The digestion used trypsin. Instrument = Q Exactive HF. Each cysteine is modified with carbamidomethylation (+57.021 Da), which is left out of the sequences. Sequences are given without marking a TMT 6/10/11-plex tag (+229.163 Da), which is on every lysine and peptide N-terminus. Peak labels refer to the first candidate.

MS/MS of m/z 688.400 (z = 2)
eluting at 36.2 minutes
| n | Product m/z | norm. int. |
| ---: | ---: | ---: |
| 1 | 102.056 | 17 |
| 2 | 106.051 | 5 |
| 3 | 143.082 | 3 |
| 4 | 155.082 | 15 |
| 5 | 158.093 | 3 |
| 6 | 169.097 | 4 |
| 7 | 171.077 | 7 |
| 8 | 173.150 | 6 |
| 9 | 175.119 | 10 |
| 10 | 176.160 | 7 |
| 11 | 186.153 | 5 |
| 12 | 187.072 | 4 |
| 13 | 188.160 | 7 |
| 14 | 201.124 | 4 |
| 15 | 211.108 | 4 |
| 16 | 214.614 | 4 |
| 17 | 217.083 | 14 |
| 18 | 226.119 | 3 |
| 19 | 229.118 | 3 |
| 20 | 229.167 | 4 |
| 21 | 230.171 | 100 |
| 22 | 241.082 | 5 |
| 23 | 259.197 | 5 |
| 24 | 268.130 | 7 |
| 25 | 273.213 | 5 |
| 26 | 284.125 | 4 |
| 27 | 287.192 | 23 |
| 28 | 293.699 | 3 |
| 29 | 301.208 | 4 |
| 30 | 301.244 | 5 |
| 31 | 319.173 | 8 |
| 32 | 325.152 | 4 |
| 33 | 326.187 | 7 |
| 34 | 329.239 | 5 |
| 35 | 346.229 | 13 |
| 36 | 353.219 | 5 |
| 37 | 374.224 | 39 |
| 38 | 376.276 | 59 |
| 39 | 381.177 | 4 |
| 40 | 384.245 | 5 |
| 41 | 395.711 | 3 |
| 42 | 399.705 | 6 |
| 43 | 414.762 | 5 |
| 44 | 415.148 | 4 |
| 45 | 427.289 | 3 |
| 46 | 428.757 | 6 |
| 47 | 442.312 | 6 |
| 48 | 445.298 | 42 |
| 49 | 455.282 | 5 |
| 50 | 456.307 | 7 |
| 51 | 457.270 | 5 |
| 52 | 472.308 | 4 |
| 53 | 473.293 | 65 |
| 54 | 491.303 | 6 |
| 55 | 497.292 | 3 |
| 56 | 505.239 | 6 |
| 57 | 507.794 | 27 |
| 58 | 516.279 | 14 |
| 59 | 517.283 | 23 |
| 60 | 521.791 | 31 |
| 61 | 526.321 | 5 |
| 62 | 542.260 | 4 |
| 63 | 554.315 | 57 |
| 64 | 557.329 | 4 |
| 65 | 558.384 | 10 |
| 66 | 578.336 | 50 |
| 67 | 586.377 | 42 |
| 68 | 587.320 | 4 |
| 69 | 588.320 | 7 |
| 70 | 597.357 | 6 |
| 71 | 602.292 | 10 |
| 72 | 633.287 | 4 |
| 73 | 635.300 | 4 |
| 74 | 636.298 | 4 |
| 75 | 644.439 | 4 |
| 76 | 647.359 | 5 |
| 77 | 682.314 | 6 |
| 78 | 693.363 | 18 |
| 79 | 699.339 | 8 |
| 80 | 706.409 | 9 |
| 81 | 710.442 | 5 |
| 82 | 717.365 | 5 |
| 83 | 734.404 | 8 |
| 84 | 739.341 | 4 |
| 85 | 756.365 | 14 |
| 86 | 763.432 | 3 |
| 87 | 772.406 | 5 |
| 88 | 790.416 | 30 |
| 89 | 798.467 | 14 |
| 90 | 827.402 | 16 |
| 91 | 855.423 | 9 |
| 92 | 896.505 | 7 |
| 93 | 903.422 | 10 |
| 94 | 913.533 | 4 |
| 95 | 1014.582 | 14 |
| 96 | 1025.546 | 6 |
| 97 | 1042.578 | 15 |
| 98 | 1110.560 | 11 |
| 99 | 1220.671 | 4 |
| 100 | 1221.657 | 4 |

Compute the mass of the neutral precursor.
1374.785 Da, obtained as 2 × (m/z − 1.00728).

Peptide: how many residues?
Its length is 8 residues.

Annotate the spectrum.
376.276 = y1 +K; 491.303 = y2 +D; 578.336 = y3 +S; 693.363 = y4 +D; 790.416 = y5 +P; 395.711 = y5^2; 798.467 = b5; 473.293 = y2-H2O; 772.406 = y5-H2O; 415.148 = int PDSD; 230.171 = whole tag

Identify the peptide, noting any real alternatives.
{"RSLPDSDK": "90%"}

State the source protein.
Caspase recruitment domain-containing protein 11 (Card11, Q8CIS0), residues 292 to 299.

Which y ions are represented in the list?
y1, y2, y3, y4 and y5.

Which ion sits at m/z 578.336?
Ion: y3. m/z: 578.336. Corresponds to the last 3 residues (SDK), charge 1+.